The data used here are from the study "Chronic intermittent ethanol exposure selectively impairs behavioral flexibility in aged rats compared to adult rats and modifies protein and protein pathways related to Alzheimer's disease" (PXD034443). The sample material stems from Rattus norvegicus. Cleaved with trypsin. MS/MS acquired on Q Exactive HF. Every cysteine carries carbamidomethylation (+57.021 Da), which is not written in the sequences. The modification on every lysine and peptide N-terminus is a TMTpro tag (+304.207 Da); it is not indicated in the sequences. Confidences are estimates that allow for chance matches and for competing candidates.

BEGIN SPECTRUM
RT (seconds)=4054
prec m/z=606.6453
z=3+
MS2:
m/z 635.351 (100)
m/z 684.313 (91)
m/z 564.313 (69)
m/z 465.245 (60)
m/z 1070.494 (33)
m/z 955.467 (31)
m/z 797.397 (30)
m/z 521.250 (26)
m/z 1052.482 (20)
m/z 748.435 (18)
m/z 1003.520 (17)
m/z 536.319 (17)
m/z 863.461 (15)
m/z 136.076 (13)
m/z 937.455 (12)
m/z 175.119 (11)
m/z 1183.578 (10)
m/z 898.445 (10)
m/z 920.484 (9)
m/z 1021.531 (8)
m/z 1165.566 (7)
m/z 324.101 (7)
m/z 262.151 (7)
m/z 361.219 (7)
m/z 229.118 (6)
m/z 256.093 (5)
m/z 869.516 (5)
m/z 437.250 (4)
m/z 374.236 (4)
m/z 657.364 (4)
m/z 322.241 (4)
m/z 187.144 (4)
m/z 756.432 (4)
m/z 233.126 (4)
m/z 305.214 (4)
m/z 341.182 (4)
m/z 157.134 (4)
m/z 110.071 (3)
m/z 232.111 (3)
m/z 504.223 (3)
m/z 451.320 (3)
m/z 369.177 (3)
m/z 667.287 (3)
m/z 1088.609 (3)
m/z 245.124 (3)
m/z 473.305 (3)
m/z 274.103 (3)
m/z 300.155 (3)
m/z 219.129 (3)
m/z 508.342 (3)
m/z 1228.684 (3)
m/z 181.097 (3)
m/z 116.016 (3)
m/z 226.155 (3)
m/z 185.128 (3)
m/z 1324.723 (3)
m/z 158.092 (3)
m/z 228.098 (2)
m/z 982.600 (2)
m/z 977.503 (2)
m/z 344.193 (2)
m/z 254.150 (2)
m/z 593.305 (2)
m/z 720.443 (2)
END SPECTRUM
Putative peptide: CVALDGTIYCVSR
Reliability: 0.99
Modifications: only the fixed ones
Theoretical neutral mass: 1816.9136 Da
Mass error: +0.2 ppm
From protein: Kelch repeat and BTB domain containing 11 (Kbtbd11, D4A5J1)
Precursor neutral mass: 1816.914 Da
Peaks accounted for:
m/z 136.076: imm. Y
m/z 157.134: internal-AL-CO
m/z 158.092: y1-NH3
m/z 175.119: y1
m/z 185.128: internal-AL
m/z 229.118: internal-LD
m/z 245.124: y2-NH3
m/z 256.093: internal-DGT-H2O
m/z 262.151: y2
m/z 274.103: internal-DGT
m/z 300.155: internal-ALD
m/z 305.214: cleaved tag
m/z 324.101: internal-YC
m/z 344.193: y3-NH3
m/z 361.219: y3
m/z 437.250: a1
m/z 465.245: b1
m/z 504.223: y4-NH3
m/z 521.250: y4
m/z 536.319: a2
m/z 564.313: b2
m/z 635.351: b3
m/z 667.287: y5-NH3
m/z 684.313: y5
m/z 720.443: a4
m/z 748.435: b4
m/z 797.397: y6
m/z 863.461: b5
m/z 898.445: y7
m/z 920.484: b6
m/z 937.455: y8-H2O
m/z 955.467: y8
m/z 1003.520: b7-H2O
m/z 1021.531: b7
m/z 1052.482: y9-H2O
m/z 1070.494: y9
m/z 1165.566: y10-H2O
m/z 1183.578: y10